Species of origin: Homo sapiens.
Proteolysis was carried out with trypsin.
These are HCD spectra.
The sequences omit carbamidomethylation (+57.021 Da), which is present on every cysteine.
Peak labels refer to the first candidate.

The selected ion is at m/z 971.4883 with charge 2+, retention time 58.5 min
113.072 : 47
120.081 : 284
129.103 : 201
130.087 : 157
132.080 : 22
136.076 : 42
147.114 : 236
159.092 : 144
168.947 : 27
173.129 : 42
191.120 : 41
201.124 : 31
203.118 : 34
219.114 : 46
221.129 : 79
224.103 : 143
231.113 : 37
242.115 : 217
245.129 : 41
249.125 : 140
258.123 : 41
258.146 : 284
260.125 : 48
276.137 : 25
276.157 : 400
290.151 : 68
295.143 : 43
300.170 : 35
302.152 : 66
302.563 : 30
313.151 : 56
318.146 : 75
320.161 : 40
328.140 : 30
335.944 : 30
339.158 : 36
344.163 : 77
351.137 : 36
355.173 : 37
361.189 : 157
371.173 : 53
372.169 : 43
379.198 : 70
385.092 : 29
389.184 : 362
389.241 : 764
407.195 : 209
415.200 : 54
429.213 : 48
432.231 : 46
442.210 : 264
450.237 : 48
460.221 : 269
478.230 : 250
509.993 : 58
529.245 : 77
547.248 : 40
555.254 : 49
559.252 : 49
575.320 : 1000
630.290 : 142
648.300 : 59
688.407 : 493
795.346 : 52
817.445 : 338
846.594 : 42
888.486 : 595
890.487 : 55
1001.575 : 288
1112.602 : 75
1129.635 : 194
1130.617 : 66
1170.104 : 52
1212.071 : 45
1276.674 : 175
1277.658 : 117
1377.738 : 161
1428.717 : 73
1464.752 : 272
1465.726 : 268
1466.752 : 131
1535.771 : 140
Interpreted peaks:
- 147.114: y1
- 276.157: y2
- 389.241: y3
- 575.320: y4
- 688.407: y5
- 817.445: y6
- 888.486: y7
- 1001.575: y8
- 1129.635: y9
- 1276.674: y10
- 1464.752: y12
- 1535.771: y13
- 260.125: b3
- 407.195: b4
- 478.230: b5
- 129.103: y1-H2O
- 130.087: y1-NH3
- 258.146: y2-H2O
- 1112.602: y9-NH3
- 242.115: b3-H2O
- 389.184: b4-H2O
- 460.221: b5-H2O
- 547.248: b6-H2O
- 648.300: b7-H2O
- 795.346: b8-H2O
- 379.198: a4
- 450.237: a5
- 191.120: int FA-CO
- 219.114: int FA
- 221.129: int TF-CO
- 231.113: int TF-H2O
- 249.125: int TF
- 300.170: int LW
- 302.152: int TFA-H2O
- 320.161: int TFA
- 429.213: int ELW
- 120.081: imm(F)
- 159.092: imm(W)
Potential peptides:
#1 ASTFASTM(ox)QLAELWLEK (prob. 0.99)
Calculated mass: 1940.9554 Da
Bond coverage: 13 of 16
Taxon: Homo sapiens
Neutral mass: 1940.962 Da
Order not fixed by the main ion series: A1-T3, S6-T7